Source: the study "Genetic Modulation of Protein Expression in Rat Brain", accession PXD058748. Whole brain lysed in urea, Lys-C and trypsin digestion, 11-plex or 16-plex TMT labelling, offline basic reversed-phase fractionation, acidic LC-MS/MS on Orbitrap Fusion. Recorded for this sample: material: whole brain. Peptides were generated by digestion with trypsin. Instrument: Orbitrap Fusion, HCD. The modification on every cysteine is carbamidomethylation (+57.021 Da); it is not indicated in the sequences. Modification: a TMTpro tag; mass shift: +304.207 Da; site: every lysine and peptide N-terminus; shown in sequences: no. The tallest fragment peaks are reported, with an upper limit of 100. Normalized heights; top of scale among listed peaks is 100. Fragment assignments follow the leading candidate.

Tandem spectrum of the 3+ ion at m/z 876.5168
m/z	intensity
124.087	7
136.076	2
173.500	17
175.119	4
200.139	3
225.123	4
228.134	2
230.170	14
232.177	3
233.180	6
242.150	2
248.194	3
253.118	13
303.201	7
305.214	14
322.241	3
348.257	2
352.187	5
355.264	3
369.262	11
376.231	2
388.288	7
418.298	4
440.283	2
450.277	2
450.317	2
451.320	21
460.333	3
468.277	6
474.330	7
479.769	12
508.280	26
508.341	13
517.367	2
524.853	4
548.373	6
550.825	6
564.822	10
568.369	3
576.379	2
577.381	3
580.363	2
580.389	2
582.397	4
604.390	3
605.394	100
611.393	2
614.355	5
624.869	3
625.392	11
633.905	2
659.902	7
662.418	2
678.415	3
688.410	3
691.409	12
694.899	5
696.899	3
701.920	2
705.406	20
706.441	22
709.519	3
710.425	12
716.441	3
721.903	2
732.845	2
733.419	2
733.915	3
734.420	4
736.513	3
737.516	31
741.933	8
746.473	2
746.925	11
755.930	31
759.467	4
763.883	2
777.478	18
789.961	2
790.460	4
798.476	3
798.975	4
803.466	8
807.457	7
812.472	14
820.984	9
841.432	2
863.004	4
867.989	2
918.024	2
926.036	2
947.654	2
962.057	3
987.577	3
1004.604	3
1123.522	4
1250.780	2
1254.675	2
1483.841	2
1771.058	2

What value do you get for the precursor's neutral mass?
2626.529 Da, which is the difference m/z − 1.00728 multiplied by 3.

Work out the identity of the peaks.
int(QV-CO)	200.139
int(QV)	228.134
int(IQ)	242.150
y3^2+	303.201
whole tag	305.214
b1^2+	369.262
y1	451.320
b3^2+	474.330
y2	508.341
b4^2+	524.853
b5^2+	568.369
y3	605.394
b6^2+	625.392
b7-NH3^2+	696.899
b7^2+	705.406
y4	706.441
a1	709.519
b1	737.516
b8-H2O^2+	746.925
b8^2+	755.930
y5-H2O	759.467
y5	777.478
b9-H2O^2+	803.466
b9^2+	812.472
b10-NH3^2+	867.989
b11^2+	926.036
b3	947.654
y7-NH3	987.577
y7	1004.604

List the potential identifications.
KPLTSNCTIQVATPGK
Confidence: 0.99

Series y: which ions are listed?
y1, y2, y3, y4, y5 and y7.

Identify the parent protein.
WD repeat-containing protein 43 (Wdr43, G3V920), residues 308 to 323.